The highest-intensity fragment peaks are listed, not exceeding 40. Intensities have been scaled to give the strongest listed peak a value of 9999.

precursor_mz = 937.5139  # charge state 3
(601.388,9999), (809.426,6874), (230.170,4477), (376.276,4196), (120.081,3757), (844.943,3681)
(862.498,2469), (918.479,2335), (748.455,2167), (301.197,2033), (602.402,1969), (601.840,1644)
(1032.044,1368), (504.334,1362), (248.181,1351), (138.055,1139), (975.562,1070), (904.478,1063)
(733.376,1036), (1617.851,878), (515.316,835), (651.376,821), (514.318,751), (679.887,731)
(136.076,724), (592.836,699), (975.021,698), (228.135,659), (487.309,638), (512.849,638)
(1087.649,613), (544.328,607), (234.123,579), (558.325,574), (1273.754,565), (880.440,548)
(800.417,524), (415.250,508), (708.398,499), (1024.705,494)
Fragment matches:
376.276: y1
504.334: y2
601.388: y3
301.197: y3(2+)
748.455: y4
862.498: y5
515.316: b2
558.325: b8(2+)
601.840: b9(2+)
651.376: b10(2+)
679.887: b11(2+)
708.398: b12(2+)
1617.851: b14
809.426: b14(2+)
844.943: b15(2+)
918.479: b16(2+)
975.021: b17(2+)
1032.044: b18(2+)
487.309: y2-NH3
592.836: b9-H2O(2+)
800.417: b14-H2O(2+)
228.135: IN internal
120.081: immonium F
230.170: cleaved tag
Match: (tmt)-ERPGLFSVSVGGSDAFINFPQK(tmt) (almost certain, 99%)
Calculated mass: 2809.5169 Da
Error: +1.1 ppm
Share of listed intensity explained: 80%
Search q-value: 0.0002
Residues whose order the peaks leave open: E1-R2, P3-V8, S13-D14

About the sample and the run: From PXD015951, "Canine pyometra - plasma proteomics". Organism of origin: Canis lupus familiaris. Recorded for this sample: material: blood plasma. Proteolysis was carried out with trypsin. Acquired on Q Exactive Plus.